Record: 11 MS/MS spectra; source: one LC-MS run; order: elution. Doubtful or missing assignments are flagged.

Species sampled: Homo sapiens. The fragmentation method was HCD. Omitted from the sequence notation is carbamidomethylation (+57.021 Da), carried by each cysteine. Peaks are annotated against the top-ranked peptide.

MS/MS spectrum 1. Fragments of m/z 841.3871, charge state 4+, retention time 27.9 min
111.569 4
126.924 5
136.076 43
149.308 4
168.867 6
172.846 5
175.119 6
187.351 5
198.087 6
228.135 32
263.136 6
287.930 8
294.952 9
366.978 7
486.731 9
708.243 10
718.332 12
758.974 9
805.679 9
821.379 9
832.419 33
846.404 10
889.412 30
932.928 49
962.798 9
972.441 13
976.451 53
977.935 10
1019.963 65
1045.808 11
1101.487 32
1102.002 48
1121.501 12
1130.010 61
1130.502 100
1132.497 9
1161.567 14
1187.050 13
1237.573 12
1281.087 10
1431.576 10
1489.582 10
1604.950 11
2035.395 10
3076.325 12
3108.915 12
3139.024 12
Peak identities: 175.12: y1 +R, 832.42: y7, 932.93: y16++, 976.45: y17++ +S, 1019.96: y18++ +S, 1101.49: y19++ +Y, 1130.01: y20++ +G, 228.14: b2 +VQ, 889.41: b9, 718.33: y6-NH3, 1121.50: y20-NH3++, 972.44: b10-H2O, 136.08: imm. Y, 1130.50: y20++ isotope
Match: VQGSSQSQSTLGYSSSSQQSSQYHPSHQAHR isolated at M+1 (fairly confident)
Chemical formula: C137H209N47O53 | Calculated mass: 3360.5104 Da | Intensity explained: 62%

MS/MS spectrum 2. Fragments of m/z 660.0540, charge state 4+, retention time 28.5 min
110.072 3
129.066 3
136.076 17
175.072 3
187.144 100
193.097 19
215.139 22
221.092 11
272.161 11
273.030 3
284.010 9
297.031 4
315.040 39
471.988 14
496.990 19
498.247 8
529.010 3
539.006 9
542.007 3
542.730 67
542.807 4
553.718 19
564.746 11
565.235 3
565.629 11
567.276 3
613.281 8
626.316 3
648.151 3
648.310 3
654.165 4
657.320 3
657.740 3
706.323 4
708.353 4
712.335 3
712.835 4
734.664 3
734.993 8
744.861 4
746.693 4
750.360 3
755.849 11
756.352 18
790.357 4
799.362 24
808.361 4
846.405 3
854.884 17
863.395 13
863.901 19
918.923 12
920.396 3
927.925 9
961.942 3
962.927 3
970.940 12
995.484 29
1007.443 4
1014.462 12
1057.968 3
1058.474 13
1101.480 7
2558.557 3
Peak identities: 995.48: y8, 498.25: y8++, 648.31: y10++ +YH, 712.34: y11++ +Q, 755.85: y12++ +S, 799.36: y13++ +S, 863.40: y14++ +Q, 970.94: y16++ +SQ, 1014.46: y17++ +S, 1057.97: y18++ +S, 1101.48: y19++ +S, 734.66: y19+++, 215.14: b2 +TL, 272.16: b3 +G, 657.32: y5-NH3, 790.36: y13-H2O++, 854.88: y14-NH3++, 918.92: y15-NH3++, 961.94: y16-H2O++, 187.14: a2, 175.07: int SS, 193.10: int GY-CO, 221.09: int GY, 110.07: imm. H, 136.08: imm. Y, 712.84: y11++ isotope, 734.99: y19+++ isotope, 756.35: y12++ isotope, 863.90: y14++ isotope, 1058.47: y18++ isotope
Match: TLGYSSSSQQSSQYHPSHQAHRY isolated at M+1 (fairly confident)
Chemical formula: C112H162N36O39 | Calculated mass: 2635.1800 Da | Intensity explained: 58%

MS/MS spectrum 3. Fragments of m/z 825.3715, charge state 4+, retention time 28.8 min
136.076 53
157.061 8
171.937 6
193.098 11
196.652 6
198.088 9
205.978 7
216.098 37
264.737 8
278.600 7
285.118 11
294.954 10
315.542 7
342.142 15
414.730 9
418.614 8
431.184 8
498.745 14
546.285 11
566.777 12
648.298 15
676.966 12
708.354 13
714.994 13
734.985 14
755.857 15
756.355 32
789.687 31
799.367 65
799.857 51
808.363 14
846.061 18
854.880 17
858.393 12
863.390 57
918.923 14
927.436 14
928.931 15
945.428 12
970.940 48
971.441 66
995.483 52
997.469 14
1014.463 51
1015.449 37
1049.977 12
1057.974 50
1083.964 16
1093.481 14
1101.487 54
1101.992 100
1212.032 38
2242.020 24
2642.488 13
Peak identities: 546.29: y4, 995.48: y8, 566.78: y9++ +H, 648.30: y10++ +Y, 755.86: y12++ +SQ, 799.37: y13++ +S, 863.39: y14++ +Q, 927.44: y15++ +Q, 970.94: y16++ +S, 1014.46: y17++ +S, 1057.97: y18++ +S, 1101.49: y19++ +S, 854.88: y14-NH3++, 918.92: y15-NH3++, 342.14: b4-H2O, 858.39: b9-H2O, 198.09: int SQ-H2O, 216.10: int SQ, 136.08: imm. Y, 756.36: y12++ isotope, 971.44: y16++ isotope, 1101.99: y19++ isotope
Match: GSSQSQSTLGYSSSSQQSSQYHPSHQAHRY isolated at M+1 (fairly confident)
Chemical formula: C136H201N45O52 | Calculated mass: 3296.4467 Da | Intensity explained: 63%

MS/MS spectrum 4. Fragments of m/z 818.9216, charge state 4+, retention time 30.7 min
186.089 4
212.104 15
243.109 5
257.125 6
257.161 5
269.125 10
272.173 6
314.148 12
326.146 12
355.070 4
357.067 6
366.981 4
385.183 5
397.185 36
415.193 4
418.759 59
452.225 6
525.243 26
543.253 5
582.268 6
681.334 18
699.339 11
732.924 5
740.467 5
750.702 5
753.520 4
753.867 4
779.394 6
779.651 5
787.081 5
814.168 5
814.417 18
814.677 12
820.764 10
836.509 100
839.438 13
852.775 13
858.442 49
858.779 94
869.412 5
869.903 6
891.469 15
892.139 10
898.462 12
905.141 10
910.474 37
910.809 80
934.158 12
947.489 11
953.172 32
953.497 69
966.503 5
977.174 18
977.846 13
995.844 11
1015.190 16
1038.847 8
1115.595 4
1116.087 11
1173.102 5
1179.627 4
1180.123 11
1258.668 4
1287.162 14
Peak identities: 272.17: y2 +PR, 836.51: y7, 418.76: y7++, 732.92: y13++, 966.50: y17++, 1115.60: y20++ +GLQ, 1179.63: y22++ +GA, 1258.67: y24++ +GT, 839.44: y24+++, 1287.16: y25++ +G, 858.44: y25+++, 891.47: y26+++ +V, 910.47: y27+++ +G, 934.16: y28+++ +A, 953.17: y29+++ +G, 995.84: y31+++ +GA, 415.19: b6, 543.25: b8 +GA, 699.34: b10 +GV, 212.10: b3-H2O, 269.13: b4-H2O, 326.15: b5-H2O, 397.19: b6-H2O, 525.24: b8-H2O, 582.27: b9-H2O, 681.33: b10-H2O, 814.17: precursor-H2O++++, 814.42: precursor-NH3++++, 186.09: int AGG, 243.11: int NQ, 257.13: int AGGA, 858.78: y25+++ isotope, 910.81: y27+++ isotope, 1116.09: y20++ isotope, 1180.12: y22++ isotope
Match: GTAGGAGAGVGGTGAGLQHSQDSSLNQVPPNKKPR isolated at M+1 (fairly confident)
Chemical formula: C135H223N47O48 | Calculated mass: 3270.6454 Da | Intensity explained: 72%

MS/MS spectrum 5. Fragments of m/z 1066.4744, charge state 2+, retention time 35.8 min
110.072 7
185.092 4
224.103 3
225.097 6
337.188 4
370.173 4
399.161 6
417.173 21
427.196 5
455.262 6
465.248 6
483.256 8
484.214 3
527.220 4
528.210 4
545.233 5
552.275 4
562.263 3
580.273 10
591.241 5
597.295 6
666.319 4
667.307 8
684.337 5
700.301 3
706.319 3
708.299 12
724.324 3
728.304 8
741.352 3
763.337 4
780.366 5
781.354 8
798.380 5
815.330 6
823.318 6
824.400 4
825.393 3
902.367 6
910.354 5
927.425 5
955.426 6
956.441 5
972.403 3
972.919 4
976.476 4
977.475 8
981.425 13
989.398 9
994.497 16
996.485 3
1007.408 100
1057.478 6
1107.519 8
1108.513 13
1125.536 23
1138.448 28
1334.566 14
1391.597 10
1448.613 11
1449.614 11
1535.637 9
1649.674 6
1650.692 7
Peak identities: 417.17: y4, 545.23: y5 +Q, 708.30: y6 +Y, 823.32: y7 +D, 910.35: y8 +S, 1007.41: y9 +P, 1138.45: y10 +M, 1334.57: y12 +PV, 1391.60: y13 +G, 1448.61: y14 +G, 1535.64: y15 +S, 1649.67: y16 +N, 981.43: y20++, 483.26: b6, 597.30: b7 +N, 684.34: b8 +S, 741.35: b9 +G, 798.38: b10 +G, 994.50: b12 +PV, 1125.54: b13 +M, 399.16: y4-H2O, 527.22: y5-H2O, 528.21: y5-NH3, 989.40: y9-H2O, 972.40: y20-H2O++, 972.92: y20-NH3++, 337.19: b4-H2O, 465.25: b6-H2O, 580.27: b7-NH3, 666.32: b8-H2O, 667.31: b8-NH3, 724.32: b9-NH3, 780.37: b10-H2O, 781.35: b10-NH3, 976.48: b12-H2O, 977.48: b12-NH3, 1107.52: b13-H2O, 1108.51: b13-NH3, 455.26: a6, 1057.48: precursor-H2O++, 185.09: int PS, 225.10: int HS, 427.20: int PSGAN, 591.24: int PSDYQ, 728.30: int PSDYQH, 110.07: imm. H, 1449.61: y14 isotope
Match: LGPSGANSGGPVMPSDYQHSSS (confident)
Chemical formula: C88H134N26O34S | Calculated mass: 2130.9276 Da | Intensity explained: 87%

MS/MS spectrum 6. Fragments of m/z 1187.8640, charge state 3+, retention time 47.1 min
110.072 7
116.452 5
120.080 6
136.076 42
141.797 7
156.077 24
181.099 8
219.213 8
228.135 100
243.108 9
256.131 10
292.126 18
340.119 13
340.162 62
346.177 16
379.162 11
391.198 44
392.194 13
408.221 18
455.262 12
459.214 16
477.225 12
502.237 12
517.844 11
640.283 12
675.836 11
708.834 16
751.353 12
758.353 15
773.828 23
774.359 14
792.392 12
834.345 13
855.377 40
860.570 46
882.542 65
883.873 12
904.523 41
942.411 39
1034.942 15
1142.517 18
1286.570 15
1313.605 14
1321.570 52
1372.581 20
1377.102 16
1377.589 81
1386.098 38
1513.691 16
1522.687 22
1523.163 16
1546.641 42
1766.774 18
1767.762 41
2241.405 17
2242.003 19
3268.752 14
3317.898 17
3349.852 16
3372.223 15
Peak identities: 156.08: y1 +H, 243.11: y2 +S, 340.16: y3 +P, 477.23: y4 +H, 640.28: y5 +Y, 855.38: y7 +SQ, 942.41: y8 +S, 1372.58: y12, 1546.64: y14 +SS, 773.83: y14++, 883.87: y16++ +GY, 1321.57: y25++, 228.14: b2 +LN, 391.20: b3 +Y, 792.39: b7, 459.21: y4-H2O, 1377.10: y26-NH3++, 502.24: b4-NH3, 379.16: int YQS, 110.07: imm. H, 136.08: imm. Y
Match: LNYQSSVQGSSQSQSTLGYSSSSQQSSQYHPSH (fairly confident)
Chemical formula: C147H221N45O59 | Calculated mass: 3560.5676 Da | Intensity explained: 44%

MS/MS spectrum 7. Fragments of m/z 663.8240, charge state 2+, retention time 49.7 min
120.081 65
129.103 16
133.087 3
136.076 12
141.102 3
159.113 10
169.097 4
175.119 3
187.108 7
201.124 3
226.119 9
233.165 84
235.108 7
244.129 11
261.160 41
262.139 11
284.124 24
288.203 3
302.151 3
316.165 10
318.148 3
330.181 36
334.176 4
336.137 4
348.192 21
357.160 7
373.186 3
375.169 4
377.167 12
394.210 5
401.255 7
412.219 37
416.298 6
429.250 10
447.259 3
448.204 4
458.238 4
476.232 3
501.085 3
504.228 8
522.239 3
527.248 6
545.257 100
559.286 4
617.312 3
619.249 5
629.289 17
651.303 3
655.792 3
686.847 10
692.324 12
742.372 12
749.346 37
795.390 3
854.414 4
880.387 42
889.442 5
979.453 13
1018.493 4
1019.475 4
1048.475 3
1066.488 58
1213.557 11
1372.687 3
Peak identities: 262.14: y2 +KD, 377.17: y3 +D, 448.20: y4 +A, 545.26: y5 +P, 692.32: y6 +F, 749.35: y7 +G, 880.39: y8 +M, 979.45: y9 +V, 1066.49: y10 +S, 1213.56: y11 +F, 261.16: b2 +IF, 348.19: b3 +S, 447.26: b4 +V, 244.13: y2-H2O, 527.25: y5-H2O, 1048.48: y10-H2O, 330.18: b3-H2O, 429.25: b4-H2O, 617.31: b6-H2O, 233.17: a2, 141.10: int PA-CO, 159.11: int SV-CO, 169.10: int PA, 187.11: int SV, 235.11: int FS, 284.12: int PAD, 302.15: int GFP, 316.17: int FPA, 318.15: int SVM, 334.18: int FSV, 336.14: int MGF, 373.19: int GFPA, 375.17: int SVMG, 412.22: int PADK, 120.08: imm. F
Match: IFSVMGFPADKD (confident)
Chemical formula: C61H91N13O18S | Calculated mass: 1325.6326 Da | Intensity explained: 81%

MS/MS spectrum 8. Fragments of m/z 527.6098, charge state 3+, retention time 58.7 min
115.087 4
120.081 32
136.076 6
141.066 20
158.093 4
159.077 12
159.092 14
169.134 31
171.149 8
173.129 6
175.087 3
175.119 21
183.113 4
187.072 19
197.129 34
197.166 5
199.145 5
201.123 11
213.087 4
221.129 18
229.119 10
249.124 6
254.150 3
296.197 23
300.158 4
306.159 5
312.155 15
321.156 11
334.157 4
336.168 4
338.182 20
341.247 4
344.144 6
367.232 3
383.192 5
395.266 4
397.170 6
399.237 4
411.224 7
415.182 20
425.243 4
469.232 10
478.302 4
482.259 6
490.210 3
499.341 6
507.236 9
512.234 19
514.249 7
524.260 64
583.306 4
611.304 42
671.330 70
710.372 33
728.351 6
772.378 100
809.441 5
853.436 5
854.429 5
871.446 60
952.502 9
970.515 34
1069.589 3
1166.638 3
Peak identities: 175.12: y1 +R, 338.18: y2 +Y, 524.26: y3 +W, 671.33: y4 +F, 336.17: y4++, 772.38: y5 +T, 871.45: y6 +V, 970.52: y7 +V, 1069.59: y8 +V, 1166.64: y9 +P, 187.07: b2 +AD, 300.16: b3 +L, 415.18: b4 +D, 512.23: b5 +P, 611.30: b6 +V, 710.37: b7 +V, 809.44: b8 +V, 158.09: y1-NH3, 321.16: y2-NH3, 507.24: y3-NH3, 853.44: y6-H2O, 952.50: y7-H2O, 397.17: b4-H2O, 159.08: a2, 583.31: a6, 169.13: int PV-CO, 171.15: int VV-CO, 173.13: int VT-CO, 183.11: int VT-H2O, 197.13: int PV, 199.15: int VV, 201.12: int VT, 213.09: int DP, 221.13: int TF-CO, 229.12: int DL, 249.12: int TF, 296.20: int PVV, 306.16: int FW-CO, 312.16: int DPV, 334.16: int FW, 344.14: int DLD, 395.27: int PVVV, 411.22: int DPVV, 425.24: int LDPV, 120.08: imm. F, 136.08: imm. Y, 159.09: imm. W
Match: ADLDPVVVTFWYR (confident)
Chemical formula: C76H109N17O20 | Calculated mass: 1579.8035 Da | Intensity explained: 90%

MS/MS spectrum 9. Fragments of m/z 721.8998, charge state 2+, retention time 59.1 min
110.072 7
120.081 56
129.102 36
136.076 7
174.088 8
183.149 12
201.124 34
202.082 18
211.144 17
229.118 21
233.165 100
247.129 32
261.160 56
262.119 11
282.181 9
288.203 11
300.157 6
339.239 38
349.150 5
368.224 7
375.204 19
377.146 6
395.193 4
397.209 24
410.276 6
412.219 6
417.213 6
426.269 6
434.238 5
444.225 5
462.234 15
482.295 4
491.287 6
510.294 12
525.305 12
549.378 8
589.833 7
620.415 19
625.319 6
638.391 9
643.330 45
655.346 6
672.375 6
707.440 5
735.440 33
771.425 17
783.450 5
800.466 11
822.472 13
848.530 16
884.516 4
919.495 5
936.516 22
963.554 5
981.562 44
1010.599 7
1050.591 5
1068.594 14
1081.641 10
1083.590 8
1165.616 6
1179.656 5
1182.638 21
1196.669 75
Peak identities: 247.13: y2 +LD, 643.33: y6, 771.43: y7 +K, 884.52: y8 +L, 981.56: y9 +P, 491.29: y9++, 1068.59: y10 +S, 1182.64: y11 +N, 261.16: b2 +LF, 375.20: b3 +N, 462.23: b4 +S, 672.38: b6 +PL, 800.47: b7 +K, 1010.60: b9 +PL, 1081.64: b10 +A, 1196.67: b11 +D, 229.12: y2-H2O, 625.32: y6-H2O, 963.55: y9-H2O, 1050.59: y10-H2O, 1165.62: y11-NH3, 444.23: b4-H2O, 655.35: b6-NH3, 589.83: b11-H2O++, 233.17: a2, 434.24: a4, 174.09: int NS-CO, 183.15: int PL-CO, 202.08: int NS, 211.14: int PL, 262.12: int FN, 282.18: int PLA, 300.16: int LAD, 339.24: int PLK, 349.15: int FNS, 397.21: int PLAD, 410.28: int KPLA, 412.22: int NSPL, 426.27: int SPLK, 510.29: int PLADL, 549.38: int PLKPL, 620.42: int PLKPLA, 120.08: imm. F
Match: LFNSPLKPLADLD (confident)
Chemical formula: C67H107N15O20 | Calculated mass: 1441.7817 Da | Intensity explained: 76%

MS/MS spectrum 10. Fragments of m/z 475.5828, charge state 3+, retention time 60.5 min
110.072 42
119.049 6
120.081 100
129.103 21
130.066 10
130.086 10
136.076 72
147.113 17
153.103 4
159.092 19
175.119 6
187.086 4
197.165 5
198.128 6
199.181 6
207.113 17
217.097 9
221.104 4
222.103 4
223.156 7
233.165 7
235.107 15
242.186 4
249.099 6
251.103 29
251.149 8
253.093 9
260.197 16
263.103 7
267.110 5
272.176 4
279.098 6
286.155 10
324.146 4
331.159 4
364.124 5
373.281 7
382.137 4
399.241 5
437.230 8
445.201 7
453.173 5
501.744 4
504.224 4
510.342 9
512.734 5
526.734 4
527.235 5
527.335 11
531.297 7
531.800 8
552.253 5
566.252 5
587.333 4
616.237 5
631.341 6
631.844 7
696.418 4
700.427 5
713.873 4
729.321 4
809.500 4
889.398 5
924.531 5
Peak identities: 147.11: y1 +K, 260.20: y2 +I, 373.28: y3 +I, 510.34: y4 +H, 696.42: y5 +W, 809.50: y6 +L, 924.53: y7 +D, 531.30: y8++ +H, 631.34: y10++ +AE, 235.11: b2 +YA, 616.24: b5 +EHD, 729.32: b6 +L, 526.73: b8++ +WH, 129.10: y1-H2O, 130.09: y1-NH3, 242.19: y2-H2O, 217.10: b2-H2O, 207.11: a2, 223.16: int HI-CO, 249.10: int EH-H2O, 251.15: int HI, 253.09: int HD, 267.11: int EH, 324.15: int WH, 364.12: int EHD-H2O, 382.14: int EHD, 437.23: int LWH, 453.17: int AEHD, 110.07: imm. H, 136.08: imm. Y, 159.09: imm. W, 527.24: b8++ isotope, 531.80: y8++ isotope, 631.84: y10++ isotope
Match: YAEHDLWHIIK (confident)
Chemical formula: C68H97N17O17 | Calculated mass: 1423.7248 Da | Intensity explained: 57%

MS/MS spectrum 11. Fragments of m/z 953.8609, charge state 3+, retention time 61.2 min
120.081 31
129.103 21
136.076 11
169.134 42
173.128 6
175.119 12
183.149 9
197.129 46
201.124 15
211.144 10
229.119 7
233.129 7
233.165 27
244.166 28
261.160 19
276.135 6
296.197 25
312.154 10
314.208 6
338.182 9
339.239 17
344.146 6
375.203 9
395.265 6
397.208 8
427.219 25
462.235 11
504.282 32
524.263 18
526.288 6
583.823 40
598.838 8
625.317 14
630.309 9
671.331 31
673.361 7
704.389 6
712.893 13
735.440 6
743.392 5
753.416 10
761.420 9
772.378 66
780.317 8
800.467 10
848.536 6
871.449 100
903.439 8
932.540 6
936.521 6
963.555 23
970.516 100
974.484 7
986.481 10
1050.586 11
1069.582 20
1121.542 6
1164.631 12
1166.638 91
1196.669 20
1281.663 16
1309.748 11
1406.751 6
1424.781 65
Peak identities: 175.12: y1 +R, 338.18: y2 +Y, 524.26: y3 +W, 671.33: y4 +F, 772.38: y5 +T, 871.45: y6 +V, 970.52: y7 +V, 1069.58: y8 +V, 1166.64: y9 +P, 583.82: y9++, 1281.66: y10 +D, 427.22: y6-H2O++, 526.29: y8-H2O++, 936.52: b17-H2O++, 169.13: int PV-CO, 173.13: int VT-CO, 183.15: int PL-CO, 197.13: int PV, 201.12: int VT, 211.14: int PL, 229.12: int DL, 233.17: int LF-CO, 261.16: int LF, 296.20: int PVV, 312.15: int DPV, 339.24: int PLK, 344.15: int DLD, 375.20: int LFN, 395.27: int PVVV, 397.21: int PLAD, 462.24: int LFNS, 625.32: int PLADLD, 120.08: imm. F, 136.08: imm. Y
Match: [+42.0106]-ARLFNSPLKPLADLDPVVVTFWYR (leaning) / ARLFNSPLK[+42.0106]PLADLDPVVVTFWYR (doubtful)
These differ only in where the modification sits.